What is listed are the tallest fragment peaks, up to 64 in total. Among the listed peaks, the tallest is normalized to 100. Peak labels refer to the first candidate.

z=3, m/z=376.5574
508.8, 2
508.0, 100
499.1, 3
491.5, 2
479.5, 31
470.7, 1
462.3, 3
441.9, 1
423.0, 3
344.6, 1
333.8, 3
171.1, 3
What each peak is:
462.3: y(4)
423.0: y(7)^2+
479.5: y(8)^2+
508.0: y(9)^2+
171.1: b(2)
333.8: b(6)^2+
Call: LGLRPEPFAK 99%
Formula: C53H86N14O13; Precursor mass error: +0.4 ppm; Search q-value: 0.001; Observed mass: 1126.650 Da; Order not shown by the fragments: R4-E6, P7-K10

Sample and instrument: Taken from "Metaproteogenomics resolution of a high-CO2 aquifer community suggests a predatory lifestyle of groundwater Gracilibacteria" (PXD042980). Filter protein extraction (SDS, sonication, TCA precipitation), SDS-PAGE with ten gel slices per lane, in-gel trypsin digestion; C18 nanoLC (82 min gradient) on LTQ Orbitrap Elite, CID top 20 DDA. Experimental condition: organism: groundwater microbial community; material: filtered groundwater biomass; setting: high-CO2 cold-water geyser groundwater; extract: SDS protein extract, in-gel tryptic digest. Digested with trypsin. Acquired on LTQ Orbitrap Elite with CID. The fragment scans are low resolution (about ±0.5 m/z).